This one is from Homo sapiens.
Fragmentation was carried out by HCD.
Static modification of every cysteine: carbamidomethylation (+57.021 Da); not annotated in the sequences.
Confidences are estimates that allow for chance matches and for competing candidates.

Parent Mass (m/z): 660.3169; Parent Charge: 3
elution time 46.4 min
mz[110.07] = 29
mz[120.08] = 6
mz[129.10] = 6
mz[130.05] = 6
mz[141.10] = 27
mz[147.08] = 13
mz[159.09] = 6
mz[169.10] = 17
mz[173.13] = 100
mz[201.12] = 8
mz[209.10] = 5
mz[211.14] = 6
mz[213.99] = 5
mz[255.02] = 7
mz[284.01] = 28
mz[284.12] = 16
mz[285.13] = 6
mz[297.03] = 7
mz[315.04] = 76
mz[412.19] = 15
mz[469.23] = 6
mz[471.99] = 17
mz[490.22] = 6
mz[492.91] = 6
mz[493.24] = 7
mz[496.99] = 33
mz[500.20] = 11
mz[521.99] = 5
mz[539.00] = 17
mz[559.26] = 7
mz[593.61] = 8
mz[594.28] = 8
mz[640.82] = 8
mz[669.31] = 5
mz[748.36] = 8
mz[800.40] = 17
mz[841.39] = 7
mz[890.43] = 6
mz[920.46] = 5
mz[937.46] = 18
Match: SLPADTDGWVHLQFHAGQ - 0.90
Modifications: none | Elemental formula: C89H127N25O27 | Theoretical neutral mass: 1977.9333 Da | Mass error: -2.2 ppm | Intensity explained: 57% | Source protein: Developmental pluripotency-associated protein 4 (DPPA4, Q7L190) | Order taken from the database: S1-L2, A4-D5, T6-V10, L12-Q13, H15-G17
Fragment assignments:
imm(H): 110.07
imm(F): 120.08
y1-NH3: 130.05
internal PA-CO: 141.10
y1: 147.08
imm(W): 159.09
internal PA: 169.10
a2: 173.13
b2: 201.12
internal HA: 209.10
internal LP: 211.14
internal PAD: 284.12
internal FH: 285.13
y4: 412.19
y8 2+: 469.23
internal PADTD: 500.20
y5: 559.26
y16 3+: 593.61
y13 2+: 748.36
y7: 800.40
y15 2+: 841.39
y8: 937.46